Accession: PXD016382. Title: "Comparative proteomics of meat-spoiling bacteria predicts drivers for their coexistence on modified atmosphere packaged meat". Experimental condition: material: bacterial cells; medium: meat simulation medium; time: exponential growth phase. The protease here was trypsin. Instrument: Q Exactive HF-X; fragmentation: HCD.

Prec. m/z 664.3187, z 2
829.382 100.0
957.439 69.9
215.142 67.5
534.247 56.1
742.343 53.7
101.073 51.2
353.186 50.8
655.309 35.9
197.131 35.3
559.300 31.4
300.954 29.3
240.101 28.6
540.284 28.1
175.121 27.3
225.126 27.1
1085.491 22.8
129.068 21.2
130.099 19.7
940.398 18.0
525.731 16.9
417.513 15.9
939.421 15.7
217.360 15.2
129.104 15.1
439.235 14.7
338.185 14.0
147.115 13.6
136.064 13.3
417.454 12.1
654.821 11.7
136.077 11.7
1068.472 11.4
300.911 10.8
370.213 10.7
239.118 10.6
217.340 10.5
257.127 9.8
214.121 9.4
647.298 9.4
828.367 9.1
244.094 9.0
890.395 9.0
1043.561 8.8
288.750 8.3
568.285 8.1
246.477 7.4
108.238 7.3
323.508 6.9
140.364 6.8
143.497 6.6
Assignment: EIQQSSDTTYR (confident)
Modified residues: none
Error: +13.3 ppm
Backbone bonds with an ion: 9 of 10
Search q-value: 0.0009
Precursor neutral mass: 1326.623 Da
Order taken from the database: E1-I2
Assigned peaks:
y1 +R: 175.121
y2 +Y: 338.185
y3 +T: 439.235
y4 +T: 540.284
y5 +D: 655.309
y6 +S: 742.343
y7 +S: 829.382
y8 +Q: 957.439
y9 +Q: 1085.491
y8-H2O: 939.421
y9-NH3: 1068.472
y9-H2O++: 534.247
b2-H2O: 225.126
b3-H2O: 353.186
b5-H2O: 568.285
a2: 215.142
internal-QQ: 257.127
internal-IQQ: 370.213
imm. Q: 101.073
imm. Y: 136.077